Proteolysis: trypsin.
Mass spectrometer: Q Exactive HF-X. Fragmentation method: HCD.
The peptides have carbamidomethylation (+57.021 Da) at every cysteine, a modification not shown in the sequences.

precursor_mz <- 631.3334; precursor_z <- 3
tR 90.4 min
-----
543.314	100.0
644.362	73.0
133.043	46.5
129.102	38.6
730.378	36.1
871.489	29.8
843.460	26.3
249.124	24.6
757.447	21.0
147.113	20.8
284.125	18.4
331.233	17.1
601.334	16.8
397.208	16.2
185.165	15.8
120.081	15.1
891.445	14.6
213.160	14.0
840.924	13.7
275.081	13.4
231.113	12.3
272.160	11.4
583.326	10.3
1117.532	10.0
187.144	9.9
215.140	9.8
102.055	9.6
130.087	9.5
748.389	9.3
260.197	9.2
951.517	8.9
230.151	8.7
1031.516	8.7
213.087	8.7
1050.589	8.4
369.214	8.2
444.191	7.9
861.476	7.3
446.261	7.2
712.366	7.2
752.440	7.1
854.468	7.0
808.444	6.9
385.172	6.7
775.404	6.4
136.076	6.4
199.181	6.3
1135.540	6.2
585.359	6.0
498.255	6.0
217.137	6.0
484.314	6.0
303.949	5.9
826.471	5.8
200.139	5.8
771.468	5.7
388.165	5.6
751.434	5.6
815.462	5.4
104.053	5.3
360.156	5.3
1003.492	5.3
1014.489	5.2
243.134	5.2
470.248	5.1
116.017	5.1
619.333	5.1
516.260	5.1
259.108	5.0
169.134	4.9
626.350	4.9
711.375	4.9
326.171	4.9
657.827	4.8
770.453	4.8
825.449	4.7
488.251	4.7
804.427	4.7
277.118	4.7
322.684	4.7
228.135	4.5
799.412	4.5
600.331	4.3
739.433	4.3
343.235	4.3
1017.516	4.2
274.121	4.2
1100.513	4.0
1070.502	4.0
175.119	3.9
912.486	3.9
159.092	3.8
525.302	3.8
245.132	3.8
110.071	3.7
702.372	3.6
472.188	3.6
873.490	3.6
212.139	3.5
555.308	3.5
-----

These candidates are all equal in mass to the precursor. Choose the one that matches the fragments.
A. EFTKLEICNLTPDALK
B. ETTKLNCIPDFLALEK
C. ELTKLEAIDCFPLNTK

Answer: A

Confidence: almost certain
Peaks accounted for: a1 (102.06), F immonium (120.08), y1-H2O (129.10), y1-NH3 (130.09), C(cam) immonium (133.04), y1 (147.11), internal-LT-CO (187.14), internal-NL-CO (200.14), internal-TK-H2O (212.14), internal-PD (213.09), internal-LT (215.14), internal-NL (228.14), internal-TK (230.15), internal-LE (243.13), a2 (249.12), b2-H2O (259.11), y2 (260.20), y5^2 (272.16), internal-IC (274.12), internal-CN (275.08), b2 (277.12), internal-PDA (284.13), y6^2 (322.68), y3 (331.23), internal-TKL (343.24), b3-H2O (360.16), internal-TPDA (385.17), internal-ICN (388.17), internal-PDAL (397.21), y4 (446.26), internal-KLEI (484.31), b4-H2O (488.25), y9^2 (516.26), y5-H2O (525.30), y5 (543.31), b5-H2O (601.33), y6-H2O (626.35), y6 (644.36), b6-H2O (730.38), y7-H2O (739.43), b6 (748.39), y7 (757.45), y14^2 (808.44), b7-H2O (843.46), y8-NH3 (854.47), b7 (861.48), y8 (871.49), b8-H2O (1003.49), y9-NH3 (1014.49), y9 (1031.52), b9-H2O (1117.53), b9 (1135.54)